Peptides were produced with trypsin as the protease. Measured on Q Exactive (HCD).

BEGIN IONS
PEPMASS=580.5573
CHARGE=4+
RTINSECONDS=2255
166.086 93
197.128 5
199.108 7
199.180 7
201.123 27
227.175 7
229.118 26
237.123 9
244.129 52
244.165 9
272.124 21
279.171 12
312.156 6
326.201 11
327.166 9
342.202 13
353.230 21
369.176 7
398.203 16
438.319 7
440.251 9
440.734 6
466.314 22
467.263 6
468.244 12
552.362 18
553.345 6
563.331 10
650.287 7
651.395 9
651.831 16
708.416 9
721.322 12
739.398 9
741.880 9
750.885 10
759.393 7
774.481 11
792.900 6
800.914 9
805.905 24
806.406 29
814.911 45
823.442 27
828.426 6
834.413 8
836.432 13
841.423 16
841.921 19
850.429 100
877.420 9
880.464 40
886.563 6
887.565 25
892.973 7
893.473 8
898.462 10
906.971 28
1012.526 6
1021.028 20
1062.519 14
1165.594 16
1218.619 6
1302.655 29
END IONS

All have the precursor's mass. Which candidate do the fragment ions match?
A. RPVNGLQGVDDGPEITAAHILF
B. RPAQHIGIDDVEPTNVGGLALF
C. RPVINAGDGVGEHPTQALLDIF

C, that is, RPVINAGDGVGEHPTQALLDIF. For the b and y ions, the match counts are 7 for A, 3 for B and 19 for C.

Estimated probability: 99%
Identified fragments: [(850.429, "b17++"), (166.086, "y1+"), (814.911, "b16++"), (880.464, "b9+"), (1302.655, "b13+"), (806.406, "y15++"), (906.971, "b18++"), (823.442, "b8+"), (201.123, "int. LD-CO"), (229.118, "int. LD"), (805.905, "b16-H2O++"), (466.314, "b4+"), (272.124, "int. DGV"), (353.230, "b3+"), (1021.028, "b20++"), (841.921, "b17-NH3++"), (841.423, "b17-H2O++"), (651.831, "b13++"), (1165.594, "b12+"), (398.203, "int. PTQA"), (342.202, "int. LLD"), (279.171, "y2+"), (326.201, "b6++"), (750.885, "b15++"), (898.462, "b18-NH3++"), (563.331, "b5-NH3+"), (651.395, "b6+"), (708.416, "b7+"), (327.166, "int. PTQ"), (741.880, "b15-H2O++"), (199.108, "int. PT"), (227.175, "int. LL"), (438.319, "a4+"), (199.180, "int. LL-CO"), (440.734, "b9++"), (197.128, "int. PV")]